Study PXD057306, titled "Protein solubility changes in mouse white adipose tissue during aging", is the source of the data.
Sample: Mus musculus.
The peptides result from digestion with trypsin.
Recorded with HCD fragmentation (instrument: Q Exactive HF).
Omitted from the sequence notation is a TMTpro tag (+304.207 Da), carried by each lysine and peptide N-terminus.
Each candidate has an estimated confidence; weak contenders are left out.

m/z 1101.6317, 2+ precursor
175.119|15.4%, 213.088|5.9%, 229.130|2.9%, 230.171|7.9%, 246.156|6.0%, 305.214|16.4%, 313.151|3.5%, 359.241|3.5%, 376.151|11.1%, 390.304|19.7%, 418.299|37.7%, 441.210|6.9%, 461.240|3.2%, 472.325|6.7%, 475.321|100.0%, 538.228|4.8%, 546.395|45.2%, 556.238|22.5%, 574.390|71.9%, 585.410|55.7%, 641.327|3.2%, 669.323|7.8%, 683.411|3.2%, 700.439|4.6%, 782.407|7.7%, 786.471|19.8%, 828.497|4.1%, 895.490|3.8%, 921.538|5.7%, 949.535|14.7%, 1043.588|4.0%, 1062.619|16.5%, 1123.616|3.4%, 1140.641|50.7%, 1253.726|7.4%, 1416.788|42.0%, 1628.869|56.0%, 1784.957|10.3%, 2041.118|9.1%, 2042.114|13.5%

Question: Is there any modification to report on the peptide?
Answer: Nope.

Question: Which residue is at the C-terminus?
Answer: Arginine, i.e. R.

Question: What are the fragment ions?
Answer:
y1: 175.119
internal PD: 213.088
y2-17: 229.130
y2: 246.156
cleaved tag: 305.214
internal PSQ: 313.151
y3: 359.241
internal PDY: 376.151
a1: 390.304
b1: 418.299
internal PSQQ: 441.210
internal YIPS: 461.240
y4: 472.325
b2: 475.321
a3: 546.395
internal PSQQD: 556.238
b3: 574.390
y5: 585.410
internal PSQQDI: 669.323
y6-17: 683.411
y6: 700.439
b5: 786.471
y7: 828.497
a6: 921.538
b6: 949.535
y9: 1043.588
b7: 1062.619
y10-17: 1123.616
y10: 1140.641
y11: 1253.726
y12: 1416.788
y14: 1628.869
y16: 1784.957

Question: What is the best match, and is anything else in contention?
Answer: LGVPDYIPSQQDILLAR
Assignment confidence: near certain, 99%

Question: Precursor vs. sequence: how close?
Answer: Taking 1101.6263 as the calculated m/z, the error equals +4.9 ppm.

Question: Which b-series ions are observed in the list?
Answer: b1, b2, b3, b5, b6 and b7.

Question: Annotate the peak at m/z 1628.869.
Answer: m/z 1628.869 is y14: the last 14 residues (PDYIPSQQDILLAR), charge 1+.

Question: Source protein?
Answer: Guanine nucleotide-binding protein subunit alpha-13 (Gna13, P27601), residues 184 to 200.